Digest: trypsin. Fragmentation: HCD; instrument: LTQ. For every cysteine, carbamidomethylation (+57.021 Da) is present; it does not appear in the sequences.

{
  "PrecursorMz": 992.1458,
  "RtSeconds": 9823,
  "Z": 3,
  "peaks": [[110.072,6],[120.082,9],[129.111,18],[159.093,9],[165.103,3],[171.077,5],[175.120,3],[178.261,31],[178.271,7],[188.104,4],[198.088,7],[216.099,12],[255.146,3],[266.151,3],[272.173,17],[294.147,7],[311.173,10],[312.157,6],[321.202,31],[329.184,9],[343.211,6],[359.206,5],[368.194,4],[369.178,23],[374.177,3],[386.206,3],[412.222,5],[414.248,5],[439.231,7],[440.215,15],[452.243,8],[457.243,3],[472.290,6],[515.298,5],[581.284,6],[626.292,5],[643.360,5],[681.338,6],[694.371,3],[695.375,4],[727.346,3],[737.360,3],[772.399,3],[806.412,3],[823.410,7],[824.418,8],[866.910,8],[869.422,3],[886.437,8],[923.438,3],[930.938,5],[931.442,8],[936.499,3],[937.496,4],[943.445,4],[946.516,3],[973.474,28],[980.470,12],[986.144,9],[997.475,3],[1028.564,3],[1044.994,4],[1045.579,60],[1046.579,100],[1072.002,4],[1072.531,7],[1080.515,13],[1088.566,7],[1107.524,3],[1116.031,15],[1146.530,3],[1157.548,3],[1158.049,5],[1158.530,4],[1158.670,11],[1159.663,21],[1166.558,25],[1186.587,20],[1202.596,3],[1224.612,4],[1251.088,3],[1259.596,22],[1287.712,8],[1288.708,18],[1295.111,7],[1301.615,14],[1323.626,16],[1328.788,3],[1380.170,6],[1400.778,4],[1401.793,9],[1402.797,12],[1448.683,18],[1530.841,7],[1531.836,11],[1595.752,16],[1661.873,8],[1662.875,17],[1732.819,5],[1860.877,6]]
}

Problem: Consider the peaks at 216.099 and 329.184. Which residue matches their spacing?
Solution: Difference 113.085, in line with leucine or isoleucine (L/I) (residue mass 113.084).

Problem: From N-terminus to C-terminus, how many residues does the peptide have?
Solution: Residues: 28.

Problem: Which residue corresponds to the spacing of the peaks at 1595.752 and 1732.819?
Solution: Here the gap is 137.067, a match for histidine (H) with its residue mass of 137.059.

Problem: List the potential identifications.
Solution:
1. QSLGAWTAAEVGAHFFDNVSNEQTAAPR (confident, 99%)

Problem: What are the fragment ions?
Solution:
973.474 y9
369.178 b4-17
1259.596 y23^2+
1186.587 y11
1448.683 y13
272.173 y2
1323.626 y25^2+
1595.752 y14
440.215 b5-17
1116.031 y21^2+
1301.615 y12
1080.515 y20^2+
216.099 b2
980.470 y18^2+
311.173 b3-18
120.082 immonium F
329.184 b3
159.093 immonium W
986.144 prec-18^3+
931.442 y17^2+ M+1
866.910 y15^2+
198.088 b2-18
439.231 b5-18
1295.111 y24^2+
1380.170 y26^2+
312.157 b3-17
681.338 b14-18^2+
343.211 y3
110.072 immonium H
1860.877 y17
1732.819 y15
1158.049 y22-17^2+
930.938 y17^2+
643.360 y6
515.298 y5
414.248 y4
626.292 b6-17
1224.612 b13-18
1044.994 b20^2+
1072.002 y20-17^2+
188.104 a2
368.194 b4-18
175.120 y1
772.399 y7
457.243 b5
1251.088 y23-17^2+
386.206 b4
255.146 y2-17
1107.524 y21-17^2+
997.475 b10-18
869.422 b9-17
727.346 b7-17

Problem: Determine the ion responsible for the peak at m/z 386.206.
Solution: You are looking at b4 at m/z 386.206, which corresponds to the first 4 residues (QSLG), charge 1+.

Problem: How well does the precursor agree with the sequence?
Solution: The deviation from the calculated m/z of 992.1408 is +5.0 ppm.